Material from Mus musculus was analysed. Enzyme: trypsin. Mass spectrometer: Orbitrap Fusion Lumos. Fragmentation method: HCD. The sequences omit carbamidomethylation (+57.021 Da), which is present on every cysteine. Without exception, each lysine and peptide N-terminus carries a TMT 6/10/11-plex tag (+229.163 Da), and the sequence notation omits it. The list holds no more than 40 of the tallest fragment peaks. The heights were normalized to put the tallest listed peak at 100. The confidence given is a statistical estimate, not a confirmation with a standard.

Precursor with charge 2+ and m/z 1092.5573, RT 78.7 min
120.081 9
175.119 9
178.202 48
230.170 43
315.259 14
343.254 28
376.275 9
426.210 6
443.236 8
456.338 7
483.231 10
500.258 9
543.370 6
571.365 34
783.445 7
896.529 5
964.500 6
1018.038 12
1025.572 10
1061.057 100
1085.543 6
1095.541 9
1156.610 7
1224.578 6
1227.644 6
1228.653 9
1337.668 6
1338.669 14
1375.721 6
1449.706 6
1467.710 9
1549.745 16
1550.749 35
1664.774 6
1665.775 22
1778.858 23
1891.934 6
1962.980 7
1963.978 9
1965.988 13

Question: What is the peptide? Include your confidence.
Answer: LLDM[Oxidation]ELEMAFFVGPGNR
Match probability: 0.99

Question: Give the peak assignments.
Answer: F immonium 120.081, y1 175.119, tag ion 230.170, a1 315.259, b1 343.254, y4-NH3 426.210, y4 443.236, b2 456.338, y5-NH3 483.231, y5 500.258, a3 543.370, b3 571.365, b5-CH4SO 783.445, b6-CH4SO 896.529, y9 964.500, b7-CH4SO 1025.572, y10 1095.541, b8-CH4SO 1156.610, y11 1224.578, b9-CH4SO 1227.644, y12 1337.668, y14-CH4SO 1549.745, y15-CH4SO 1664.774

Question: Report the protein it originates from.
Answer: Fumarylacetoacetase (Fah, P35505), residues 195 to 211.

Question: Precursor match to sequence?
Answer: Calculated m/z: 1092.5552; error: +1.9 ppm.